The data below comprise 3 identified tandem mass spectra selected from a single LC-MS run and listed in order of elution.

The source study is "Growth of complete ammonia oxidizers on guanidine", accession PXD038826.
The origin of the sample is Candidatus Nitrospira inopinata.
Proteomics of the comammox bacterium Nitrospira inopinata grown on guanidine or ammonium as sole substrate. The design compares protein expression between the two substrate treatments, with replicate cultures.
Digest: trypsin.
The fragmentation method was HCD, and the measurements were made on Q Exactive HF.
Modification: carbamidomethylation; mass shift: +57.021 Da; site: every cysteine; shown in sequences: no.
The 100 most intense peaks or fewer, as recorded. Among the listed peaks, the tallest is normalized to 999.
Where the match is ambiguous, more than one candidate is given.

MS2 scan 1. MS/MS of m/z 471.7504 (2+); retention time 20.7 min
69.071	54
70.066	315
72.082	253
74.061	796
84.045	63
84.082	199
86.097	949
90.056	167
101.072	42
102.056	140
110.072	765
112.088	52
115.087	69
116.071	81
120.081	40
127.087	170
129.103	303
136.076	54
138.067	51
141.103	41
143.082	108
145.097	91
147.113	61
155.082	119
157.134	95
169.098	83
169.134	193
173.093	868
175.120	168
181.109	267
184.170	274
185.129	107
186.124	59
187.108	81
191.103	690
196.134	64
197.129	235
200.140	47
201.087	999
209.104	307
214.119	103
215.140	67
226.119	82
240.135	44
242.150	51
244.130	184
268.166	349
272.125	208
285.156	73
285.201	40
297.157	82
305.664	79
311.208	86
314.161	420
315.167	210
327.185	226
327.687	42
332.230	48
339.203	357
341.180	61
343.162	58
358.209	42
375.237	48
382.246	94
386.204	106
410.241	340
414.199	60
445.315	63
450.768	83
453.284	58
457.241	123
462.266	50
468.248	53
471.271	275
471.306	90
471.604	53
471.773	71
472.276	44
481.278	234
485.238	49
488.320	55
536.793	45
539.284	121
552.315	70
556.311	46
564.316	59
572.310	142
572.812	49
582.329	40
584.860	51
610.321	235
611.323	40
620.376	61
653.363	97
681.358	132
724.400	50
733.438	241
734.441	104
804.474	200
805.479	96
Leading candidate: AEAPVAAAATA (0.95)
Explained intensity: 46%
Organism: Candidatus Nitrospira
Precursor neutral mass: 941.486 Da
Stretches of unproven order: A1-E2, P4-V5
Identified fragments:
  70.066 imm. P
  72.082 imm. V
  74.061 imm. T
  84.045 imm. E-H2O
  90.056 y1
  102.056 imm. E
  173.093 a2
  191.103 y2
  201.087 b2
  214.119 AAA internal
  242.150 VAA internal
  244.130 a3
  268.166 APV internal
  272.125 b3
  285.156 AAAA internal
  315.167 y4-H2O
  339.203 APVA internal
  386.204 y5-H2O
  410.241 PVAAA internal
  457.241 y6-H2O
  468.248 b5
  481.278 PVAAAA internal
  539.284 b6
  556.311 y7-H2O
  582.329 a7
  610.321 b7
  611.323 b7+i
  653.363 y8-H2O
  681.358 b8
  724.400 y9-H2O

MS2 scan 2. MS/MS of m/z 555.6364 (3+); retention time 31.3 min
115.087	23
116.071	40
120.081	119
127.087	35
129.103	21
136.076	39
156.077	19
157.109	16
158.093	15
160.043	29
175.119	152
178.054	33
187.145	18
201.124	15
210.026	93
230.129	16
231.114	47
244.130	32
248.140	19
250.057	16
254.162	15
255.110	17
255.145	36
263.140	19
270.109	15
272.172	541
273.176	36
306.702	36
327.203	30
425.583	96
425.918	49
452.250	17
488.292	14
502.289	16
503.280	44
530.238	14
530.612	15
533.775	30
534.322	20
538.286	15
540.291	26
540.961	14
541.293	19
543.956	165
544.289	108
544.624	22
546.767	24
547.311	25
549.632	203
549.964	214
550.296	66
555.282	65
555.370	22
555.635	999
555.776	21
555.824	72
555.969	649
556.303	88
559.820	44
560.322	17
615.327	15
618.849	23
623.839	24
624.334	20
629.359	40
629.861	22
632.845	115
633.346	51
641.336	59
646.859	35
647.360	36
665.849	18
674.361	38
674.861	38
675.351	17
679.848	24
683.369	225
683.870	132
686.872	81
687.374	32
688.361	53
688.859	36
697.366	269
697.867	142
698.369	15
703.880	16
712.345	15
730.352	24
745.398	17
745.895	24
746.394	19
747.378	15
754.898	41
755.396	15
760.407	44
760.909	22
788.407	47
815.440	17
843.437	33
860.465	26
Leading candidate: QFDRLSLFTREPR (0.98)
Explained intensity: 70%
Organism: Candidatus Nitrospira
Precursor neutral mass: 1663.887 Da
Stretches of unproven order: Q1-D3, F8-R10
Identified fragments:
  120.081 imm. F
  157.109 y1-H2O
  158.093 y1-NH3
  175.119 y1
  201.124 LS internal
  248.140 a2
  254.162 y2-H2O
  255.145 y2-NH3
  272.172 y2
  273.176 y2+i
  425.583 y10^3
  425.918 y10^3+i
  503.280 y8^2
  530.238 b4-NH3
  540.291 y4-NH3
  541.293 y4-NH3+i
  549.632 precursor-H2O^3
  549.964 precursor-H2O^3+i
  550.296 precursor-H2O^3+2i
  555.635 precursor^3
  555.969 precursor^3+i
  556.303 precursor^3+2i
  559.820 y9^2
  560.322 y9^2+i
  623.839 b10-H2O^2
  629.359 y10-NH3^2
  629.861 y10-NH3^2+i
  632.845 b10^2
  633.346 b10^2+i
  641.336 y5-NH3
  686.872 y11-NH3^2
  687.374 y11-NH3^2+i
  688.361 b11-H2O^2
  688.859 b11-H2O^2+i
  697.366 b11^2
  697.867 b11^2+i
  698.369 b11^2+2i
  730.352 b6-NH3
  745.895 b12^2
  746.394 b12^2+i
  747.378 b6
  760.407 y12-NH3^2
  760.909 y12-NH3^2+i
  788.407 y6-NH3
  843.437 b7-NH3
  860.465 b7

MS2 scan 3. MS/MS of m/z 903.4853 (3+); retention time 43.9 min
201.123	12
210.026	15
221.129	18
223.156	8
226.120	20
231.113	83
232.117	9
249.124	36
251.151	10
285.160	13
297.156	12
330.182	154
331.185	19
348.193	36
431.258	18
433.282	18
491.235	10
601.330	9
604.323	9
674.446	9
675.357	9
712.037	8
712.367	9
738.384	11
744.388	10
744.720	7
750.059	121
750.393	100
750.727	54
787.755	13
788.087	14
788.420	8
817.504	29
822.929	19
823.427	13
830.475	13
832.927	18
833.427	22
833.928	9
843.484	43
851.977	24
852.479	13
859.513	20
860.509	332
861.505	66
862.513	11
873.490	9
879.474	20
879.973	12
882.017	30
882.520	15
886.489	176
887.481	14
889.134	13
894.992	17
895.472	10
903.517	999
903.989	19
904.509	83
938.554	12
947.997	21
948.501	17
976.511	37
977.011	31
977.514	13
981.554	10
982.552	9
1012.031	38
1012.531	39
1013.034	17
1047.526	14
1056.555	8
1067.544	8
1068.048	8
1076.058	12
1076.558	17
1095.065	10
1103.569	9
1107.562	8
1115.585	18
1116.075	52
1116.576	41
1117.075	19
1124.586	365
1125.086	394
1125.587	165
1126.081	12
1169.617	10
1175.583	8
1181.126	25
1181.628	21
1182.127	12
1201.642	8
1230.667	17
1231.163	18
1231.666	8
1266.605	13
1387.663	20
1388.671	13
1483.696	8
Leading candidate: FTVIPQAGHLSNLEQPDAFNRVVR (0.99)
Explained intensity: 44%
Organism: Candidatus Nitrospira
Precursor neutral mass: 2707.434 Da
Stretches of unproven order: F1-T2, S11-E14, Q15-D17, A18-R24
Identified fragments:
  201.123 TV internal
  221.129 a2
  223.156 HL-CO internal
  226.120 PQ internal
  231.113 b2-H2O
  232.117 b2-H2O+i
  249.124 b2
  251.151 HL internal
  297.156 PQA internal
  330.182 b3-H2O
  331.185 b3-H2O+i
  348.193 b3
  431.258 y7^2
  491.235 PQAGH internal
  601.330 y10^2
  604.323 PQAGHL internal
  787.755 y21^3
  788.087 y21^3+i
  788.420 y21^3+2i
  822.929 y14^2
  823.427 y14^2+i
  879.474 y15^2
  879.973 y15^2+i
  947.997 y16^2
  948.501 y16^2+i
  976.511 y17^2
  977.011 y17^2+i
  977.514 y17^2+2i
  1012.031 y18^2
  1012.531 y18^2+i
  1013.034 y18^2+2i
  1056.555 y9-NH3
  1067.544 y19-NH3^2
  1068.048 y19-NH3^2+i
  1076.058 y19^2
  1076.558 y19^2+i
  1115.585 y20-H2O^2
  1116.075 y20-NH3^2
  1116.576 y20-NH3^2+i
  1117.075 y20-NH3^2+2i
  1124.586 y20^2
  1125.086 y20^2+i
  1125.587 y20^2+2i
  1126.081 y20^2+3i
  1181.126 y21^2
  1181.628 y21^2+i
  1182.127 y21^2+2i
  1201.642 y10
  1230.667 y22^2
  1231.163 y22^2+i
  1231.666 y22^2+2i